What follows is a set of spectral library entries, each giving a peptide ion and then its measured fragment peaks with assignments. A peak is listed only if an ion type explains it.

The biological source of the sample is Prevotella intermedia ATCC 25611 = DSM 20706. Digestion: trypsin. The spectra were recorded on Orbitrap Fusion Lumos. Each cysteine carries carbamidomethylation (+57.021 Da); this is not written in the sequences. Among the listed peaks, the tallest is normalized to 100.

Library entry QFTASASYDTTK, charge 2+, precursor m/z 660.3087
1191.55 = 10% "y11"
1054.45 = 5% "b10-H2O"
1044.48 = 82% "y10"
1026.47 = 9% "y10-H2O"
953.40 = 14% "b9-H2O"
943.44 = 54% "y9"
925.42 = 8% "y9-H2O"
872.40 = 100% "y8"
854.39 = 11% "y8-H2O"
785.37 = 52% "y7"
767.36 = 4% "y7-H2O"
714.33 = 51% "y6"
675.31 = 6% "b7-H2O"
651.30 = 64% "prec-H2O++"
627.30 = 23% "y5"
588.28 = 5% "b6-H2O"
518.22 = 5% "b5-NH3"
517.24 = 4% "b5-H2O"
513.74 = 5% "y10-H2O++"
464.23 = 27% "y4"
437.17 = 4% "internal ASYD"
431.19 = 7% "b4-NH3"
430.21 = 7% "b4-H2O"
377.18 = 11% "b3"
366.13 = 6% "internal SYD"
360.15 = 48% "b3-NH3"
359.17 = 14% "b3-H2O"
349.21 = 36% "y3"
276.13 = 24% "b2"
260.12 = 4% "internal TAS"
259.11 = 20% "b2-NH3"
258.12 = 30% "b2-H2O"
249.12 = 4% "internal FT"
248.16 = 23% "y2"
248.14 = 58% "a2"
242.11 = 5% "internal TAS-H2O"
231.11 = 55% "internal FT-H2O"
230.15 = 6% "y2-H2O"
173.09 = 8% "internal TA"
159.08 = 7% "internal AS"
147.11 = 18% "y1"
145.10 = 9% "internal TA-CO"
136.08 = 10% "immonium Y"
130.09 = 8% "y1-NH3"
129.10 = 19% "y1-H2O"
120.08 = 14% "immonium F"
101.07 = 9% "a1"
Match confidence: almost certain

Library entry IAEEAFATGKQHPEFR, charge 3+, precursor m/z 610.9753
1318.67 = 9% "y11 13C"
1317.66 = 9% "y11"
1170.59 = 36% "y10"
1099.56 = 41% "y9"
998.51 = 45% "y8"
980.50 = 9% "y8-H2O"
941.49 = 13% "y7"
859.42 = 77% "y15++"
850.91 = 14% "y15-NH3++"
850.42 = 7% "y15-H2O++"
823.90 = 71% "y14++"
815.40 = 26% "b8-H2O"
814.89 = 17% "y14-H2O++"
813.40 = 39% "y6"
759.38 = 46% "y13++"
750.37 = 14% "y13-H2O++"
694.86 = 60% "y12++"
685.34 = 56% "y5"
659.34 = 65% "y11++"
650.34 = 8% "y11-H2O++"
585.80 = 60% "y10++"
550.29 = 48% "y9++"
548.28 = 100% "y4"
499.76 = 20% "y8++"
471.25 = 8% "y7++"
401.17 = 21% "internal AEEA"
330.13 = 33% "internal AEE"
322.19 = 41% "y2"
314.17 = 17% "b3"
312.12 = 10% "internal AEE-H2O"
259.09 = 18% "internal EE"
241.08 = 7% "internal EE-H2O"
231.10 = 8% "internal EE-CO"
219.11 = 11% "internal AF"
201.09 = 38% "internal AE"
191.12 = 8% "internal AF-CO"
186.12 = 8% "internal GK"
185.13 = 67% "b2"
175.12 = 18% "y1"
173.09 = 15% "internal AT"
157.13 = 63% "a2"
120.08 = 26% "immonium F"
110.07 = 9% "immonium H"
102.05 = 9% "immonium E"
Match confidence: almost certain

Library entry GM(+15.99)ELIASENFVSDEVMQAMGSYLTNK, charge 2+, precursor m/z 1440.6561
1772.82 = 26% "y16"
1673.75 = 42% "y15"
1342.64 = 19% "y12"
1243.58 = 44% "y11"
1112.54 = 27% "y10"
1095.51 = 16% "y10-NH3"
984.48 = 75% "y9"
913.45 = 66% "y8"
782.41 = 84% "y7"
725.38 = 26% "y6"
638.35 = 30% "y5"
567.31 = 18% "b6-CH4SO"
560.28 = 25% "b5"
496.28 = 14% "b5-CH4SO"
490.23 = 16% "internal ENFV"
478.19 = 12% "internal SENF"
475.29 = 30% "y4"
457.28 = 10% "y4-H2O"
447.19 = 80% "b4"
419.20 = 28% "a4"
383.19 = 38% "b4-CH4SO"
362.20 = 49% "y3"
334.11 = 100% "b3"
277.09 = 12% "internal M(+15.99)E"
270.11 = 17% "b3-CH4SO"
262.12 = 10% "internal NF"
261.16 = 31% "y2"
243.13 = 14% "internal EL"
205.06 = 62% "b2"
147.11 = 10% "y1"
141.07 = 8% "b2-CH4SO"
136.08 = 7% "immonium Y"
129.10 = 17% "y1-H2O"
120.08 = 10% "immonium F"
Match confidence: almost certain

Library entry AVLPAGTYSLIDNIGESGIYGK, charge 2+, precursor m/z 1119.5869
1955.98 = 30% "y19 13C"
1954.98 = 21% "y19"
1628.81 = 21% "y15"
1466.75 = 40% "y14 13C"
1465.76 = 34% "y14"
1378.72 = 25% "y13"
1265.64 = 56% "y12"
1152.55 = 82% "y11"
1037.53 = 49% "y10"
978.49 = 39% "y19++ 13C"
977.99 = 23% "y19++"
969.49 = 20% "y19-NH3++"
923.48 = 30% "y9"
810.40 = 92% "y8"
624.34 = 55% "y6"
537.30 = 32% "y5"
490.23 = 32% "internal PAGTY"
367.20 = 96% "y3"
343.16 = 18% "internal IDN"
327.17 = 52% "internal PAGT"
284.20 = 21% "b3"
226.12 = 46% "internal PAG"
204.13 = 53% "y2"
171.11 = 100% "b2"
147.11 = 31% "y1"
143.12 = 44% "a2"
136.08 = 50% "immonium Y"
129.10 = 80% "y1-H2O"
Match confidence: almost certain